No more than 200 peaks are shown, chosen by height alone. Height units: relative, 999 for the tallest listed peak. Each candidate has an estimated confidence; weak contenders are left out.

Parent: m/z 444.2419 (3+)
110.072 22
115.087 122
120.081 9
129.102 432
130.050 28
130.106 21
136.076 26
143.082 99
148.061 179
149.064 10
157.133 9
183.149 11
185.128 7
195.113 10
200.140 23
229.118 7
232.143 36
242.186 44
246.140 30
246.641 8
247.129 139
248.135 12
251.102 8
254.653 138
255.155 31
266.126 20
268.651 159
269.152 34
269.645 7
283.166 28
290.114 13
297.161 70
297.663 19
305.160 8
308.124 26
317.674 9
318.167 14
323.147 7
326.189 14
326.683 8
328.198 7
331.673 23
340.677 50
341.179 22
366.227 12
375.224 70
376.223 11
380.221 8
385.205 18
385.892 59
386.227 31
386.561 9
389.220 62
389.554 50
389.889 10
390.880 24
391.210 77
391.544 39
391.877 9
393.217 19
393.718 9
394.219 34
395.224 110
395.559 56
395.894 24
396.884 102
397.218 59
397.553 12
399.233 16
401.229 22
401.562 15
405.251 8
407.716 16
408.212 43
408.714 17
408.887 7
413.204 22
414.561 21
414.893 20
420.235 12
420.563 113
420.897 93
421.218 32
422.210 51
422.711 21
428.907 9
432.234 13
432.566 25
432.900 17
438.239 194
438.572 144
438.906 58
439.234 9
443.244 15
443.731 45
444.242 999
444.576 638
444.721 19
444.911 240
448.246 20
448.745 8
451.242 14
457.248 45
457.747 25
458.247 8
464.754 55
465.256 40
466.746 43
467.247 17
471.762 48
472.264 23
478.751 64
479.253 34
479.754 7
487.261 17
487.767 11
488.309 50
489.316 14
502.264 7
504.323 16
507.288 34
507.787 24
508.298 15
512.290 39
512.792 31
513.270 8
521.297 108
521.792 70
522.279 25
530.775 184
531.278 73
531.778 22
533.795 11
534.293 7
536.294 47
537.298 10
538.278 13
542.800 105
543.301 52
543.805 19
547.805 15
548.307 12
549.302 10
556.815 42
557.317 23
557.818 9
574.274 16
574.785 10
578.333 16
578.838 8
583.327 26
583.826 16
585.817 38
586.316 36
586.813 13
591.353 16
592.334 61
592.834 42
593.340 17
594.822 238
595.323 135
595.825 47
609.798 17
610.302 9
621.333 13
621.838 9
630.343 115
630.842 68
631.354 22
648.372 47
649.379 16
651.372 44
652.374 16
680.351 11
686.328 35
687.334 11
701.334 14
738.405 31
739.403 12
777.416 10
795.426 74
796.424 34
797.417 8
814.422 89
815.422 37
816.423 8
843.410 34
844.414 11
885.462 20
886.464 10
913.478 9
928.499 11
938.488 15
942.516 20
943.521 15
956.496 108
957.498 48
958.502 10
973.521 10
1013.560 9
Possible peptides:
1. AAKGAHGSYLKVE: 99%
Monoisotopic mass: 1329.7041 Da | Intensity explained: 67% | Cleavages seen: 12 of 12 | Measured neutral mass: 1329.704 Da | Residues the ladder does not order: none
Interpreted peaks:
444.242	precursor^3+
444.576	precursor^3+ isotope
444.911	precursor^3+ 2nd isotope
594.822	y11^2+
438.239	precursor-H2O^3+
530.775	y10^2+
148.061	y1
268.651	b6^2+
438.572	precursor-H2O^3+ isotope
247.129	y2
595.323	y11^2+ isotope
115.087	a2
630.343	y12^2+
420.563	y12^3+
956.496	b10
542.800	b11^2+
396.884	y11^3+
143.082	b2
420.897	y12^3+ isotope
795.426	y7
531.278	y10^2+ isotope
375.224	y3
297.161	b7^2+
630.842	y12^2+ isotope
478.751	b10^2+
592.334	b12^2+
397.218	y11^3+ isotope
438.906	precursor-H2O^3+ 2nd isotope
543.301	b11^2+ isotope
422.210	b9^2+
340.677	b8^2+
488.309	y4
957.498	b10 isotope
536.294	b6
595.825	y11^2+ 2nd isotope
651.372	y5
242.186	int LK
466.746	y8^2+
592.834	b12^2+ isotope
585.817	y11-H2O^2+
815.422	a9
586.316	y11-H2O^2+ isotope
479.253	b10^2+ isotope
269.152	b6^2+ isotope
796.424	y7 isotope
843.410	b9
394.219	int KGAH
738.405	y6
130.050	y1-H2O
583.327	b12-H2O^2+
308.124	int GSY
136.076	imm. Y
200.140	int AK
331.673	b8-H2O^2+
110.072	imm. H
413.204	b9-H2O^2+
341.179	b8^2+ isotope
531.778	y10^2+ 2nd isotope
422.711	b9^2+ isotope
266.126	int GAH
297.663	b7^2+ isotope
543.805	b11^2+ 2nd isotope
593.340	b12^2+ 2nd isotope
467.247	y8^2+ isotope
583.826	b12-H2O^2+ isotope
652.374	y5 isotope
399.233	b5
938.488	b10-H2O
508.298	a6
326.189	y5^2+
489.316	y4 isotope
290.114	int GSY-H2O
621.333	y12-H2O^2+
586.813	y11-H2O^2+ 2nd isotope
397.553	y11^3+ 2nd isotope
248.135	y2 isotope
739.403	y6 isotope
533.795	b11-H2O^2+
844.414	b9 isotope
928.499	a10
680.351	b8
376.223	y3 isotope
537.298	b6 isotope
958.502	b10 2nd isotope
149.064	y1 isotope
777.416	y7-H2O
317.674	y5-NH3^2+
621.838	y12-H2O^2+ isotope
816.423	a9 isotope
405.251	int YLK
251.102	int SY
502.264	y9^2+
479.754	b10^2+ 2nd isotope
328.198	b4
323.147	int GAHG
229.118	y2-H2O
534.293	b11-H2O^2+ isotope

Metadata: Recorded for this sample: run type: standard. Dissociation method: HCD. Source: synthetic peptides.